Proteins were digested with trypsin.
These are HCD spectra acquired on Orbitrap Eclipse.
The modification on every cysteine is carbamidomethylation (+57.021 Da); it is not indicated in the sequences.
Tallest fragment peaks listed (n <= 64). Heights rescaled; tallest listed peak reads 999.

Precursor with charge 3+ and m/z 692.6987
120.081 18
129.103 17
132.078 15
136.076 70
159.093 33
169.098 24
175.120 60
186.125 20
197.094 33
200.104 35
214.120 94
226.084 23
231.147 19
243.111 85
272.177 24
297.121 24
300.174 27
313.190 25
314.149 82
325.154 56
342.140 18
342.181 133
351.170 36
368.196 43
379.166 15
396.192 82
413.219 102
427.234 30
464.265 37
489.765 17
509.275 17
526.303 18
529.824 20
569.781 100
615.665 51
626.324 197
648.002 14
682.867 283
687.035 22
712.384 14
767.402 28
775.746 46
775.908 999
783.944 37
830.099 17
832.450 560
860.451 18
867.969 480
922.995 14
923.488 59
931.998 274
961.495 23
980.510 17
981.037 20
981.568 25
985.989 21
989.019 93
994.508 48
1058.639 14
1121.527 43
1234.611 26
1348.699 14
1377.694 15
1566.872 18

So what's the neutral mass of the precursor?
Computed: 2075.074 Da. Method: (m/z − 1.00728) × 3.

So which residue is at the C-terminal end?
R (arginine).

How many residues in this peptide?
Number of residues: 18.

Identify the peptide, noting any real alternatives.
VNQAIWLLCTGAREAAFR - high, 99%

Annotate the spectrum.
775.908 [y13(2+)] | 832.450 [y14(2+)] | 867.969 [y15(2+)] | 682.867 [y12(2+)] | 931.998 [y16(2+)] | 626.324 [y11(2+)] | 342.181 [b3] | 413.219 [b4] | 569.781 [y10(2+)] | 214.120 [b2] | 989.019 [y17(2+)] | 243.111 [internal NQ] | 314.149 [internal NQA] | 396.192 [b4-NH3] | 175.120 [y1] | 923.488 [y16-NH3(2+)] | 325.154 [b3-NH3] | 1121.527 [y10-NH3] | 464.265 [y4] | 200.104 [internal QA] | 159.093 [W immonium] | 197.094 [b2-NH3] | 427.234 [internal NQAI] | 300.174 [internal IW] | 1234.611 [y11-NH3] | 313.190 [internal QAI] | 272.177 [internal IW-CO] | 961.495 [y9-NH3] | 687.035 [precursor-NH3(3+)] | 186.125 [a2] | 526.303 [b5] | 120.081 [F immonium] | 860.451 [y8-NH3] | 489.765 [y9(2+)] | 509.275 [b5-NH3] | 980.510 [y17-NH3(2+)] | 922.995 [y16-H2O(2+)] | 712.384 [b6]

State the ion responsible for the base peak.
m/z 775.908 corresponds to y13(2+), i.e. the last 13 residues (WLLCTGAREAAFR), charge 2+.

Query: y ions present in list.
y1, y4, y9, y10, y11, y12, y13, y14, y15, y16 and y17.

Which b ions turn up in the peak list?
b2, b3, b4, b5 and b6.

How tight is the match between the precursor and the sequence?
The expected m/z is 692.6984, making the error +0.4 ppm.